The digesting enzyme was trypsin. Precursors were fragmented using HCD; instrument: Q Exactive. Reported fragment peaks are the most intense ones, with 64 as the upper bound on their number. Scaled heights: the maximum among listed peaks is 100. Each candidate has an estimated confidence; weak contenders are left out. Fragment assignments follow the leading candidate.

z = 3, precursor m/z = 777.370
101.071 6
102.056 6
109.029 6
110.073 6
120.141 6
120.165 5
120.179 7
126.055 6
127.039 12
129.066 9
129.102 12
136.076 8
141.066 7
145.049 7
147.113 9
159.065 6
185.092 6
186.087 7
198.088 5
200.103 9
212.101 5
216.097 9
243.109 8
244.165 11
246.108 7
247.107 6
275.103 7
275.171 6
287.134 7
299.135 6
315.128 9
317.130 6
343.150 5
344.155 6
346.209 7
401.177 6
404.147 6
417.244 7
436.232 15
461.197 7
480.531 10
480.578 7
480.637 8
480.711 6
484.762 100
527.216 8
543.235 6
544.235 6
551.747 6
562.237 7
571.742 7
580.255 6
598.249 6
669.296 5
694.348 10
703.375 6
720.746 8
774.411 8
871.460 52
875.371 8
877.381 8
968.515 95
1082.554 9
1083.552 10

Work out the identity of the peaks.
y1 +K	147.11
y2 +Q	275.17
y3 +A	346.21
y4 +A	417.24
y7 +NTA	703.38
y8 +A	774.41
y9 +P	871.46
y9²⁺	436.23
y10 +P	968.52
y10²⁺	484.76
y11 +N	1082.55
b3 +SGT	246.11
b5 +SQ	461.20
y1-H2O	129.10
b4-H2O	315.13
b6-H2O	544.24
internal-GA	129.07
internal-QG	186.09
internal-SQ-H2O	198.09
internal-AQ	200.10
internal-NP	212.10
internal-SQ	216.10
internal-NQ	243.11
internal-QGT	287.13
internal-QGTG	344.16
internal-TGNQ	401.18
imm. Q	101.07
y11 isotope	1083.55

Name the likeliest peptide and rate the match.
1) SGTSQTTGNQGTGANPPANTAAAQK - 0.99